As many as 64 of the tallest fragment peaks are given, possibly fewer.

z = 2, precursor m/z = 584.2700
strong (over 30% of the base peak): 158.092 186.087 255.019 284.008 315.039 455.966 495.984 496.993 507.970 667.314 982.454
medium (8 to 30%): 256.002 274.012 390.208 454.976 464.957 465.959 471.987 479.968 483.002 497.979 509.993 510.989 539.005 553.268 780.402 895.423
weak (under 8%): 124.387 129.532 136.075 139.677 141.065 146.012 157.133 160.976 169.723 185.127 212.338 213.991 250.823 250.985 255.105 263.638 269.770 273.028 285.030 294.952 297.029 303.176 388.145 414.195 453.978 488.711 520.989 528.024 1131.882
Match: NASDINYSAGR 99%
Chemical formula: C47H74N16O19
Precursor error: -5.3 ppm
Share of listed intensity explained: 33%
Species: Homo sapiens
Neutral mass: 1166.525 Da
Identified fragments:
982.454	y9
667.314	y6
158.092	a2
186.087	b2
780.402	y7
895.423	y8
553.268	y5
390.208	y4
388.145	b4
303.176	y3
255.105	b3-18
136.075	immonium Y

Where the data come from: Taxon: Homo sapiens. Fragmentation type: HCD.